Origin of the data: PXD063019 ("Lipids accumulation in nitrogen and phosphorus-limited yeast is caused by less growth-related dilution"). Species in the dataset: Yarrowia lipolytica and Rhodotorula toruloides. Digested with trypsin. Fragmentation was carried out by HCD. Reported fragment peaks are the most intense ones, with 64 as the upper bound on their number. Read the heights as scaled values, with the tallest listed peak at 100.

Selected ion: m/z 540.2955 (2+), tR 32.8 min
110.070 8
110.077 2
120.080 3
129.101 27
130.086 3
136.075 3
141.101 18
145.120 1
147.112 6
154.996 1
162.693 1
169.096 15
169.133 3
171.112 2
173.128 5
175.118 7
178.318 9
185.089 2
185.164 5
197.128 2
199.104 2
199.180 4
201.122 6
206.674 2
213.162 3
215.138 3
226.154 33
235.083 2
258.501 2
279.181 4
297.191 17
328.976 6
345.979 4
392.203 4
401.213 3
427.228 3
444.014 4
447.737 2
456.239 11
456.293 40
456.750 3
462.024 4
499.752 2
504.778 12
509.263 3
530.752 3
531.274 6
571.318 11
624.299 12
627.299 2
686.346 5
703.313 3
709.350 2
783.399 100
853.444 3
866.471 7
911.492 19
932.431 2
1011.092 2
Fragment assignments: 783.40 y7, 456.29 y4, 226.15 internal PK, 911.49 y8, 141.10 a2, 297.19 b3, 169.10 b2, 624.30 b6, 504.78 y9²⁺, 571.32 y5, 175.12 y1, 686.35 y6, 392.20 y7²⁺, 279.18 b3-H2O, 447.74 y8-NH3²⁺
Leading candidate: APKPDDPLAR (confident)
PTMs: none
Precursor mass error: -0.6 ppm
Intensity explained: 62%
Backbone bonds with an ion: 7 of 9
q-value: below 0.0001
Cleavage: one end was not made by the enzyme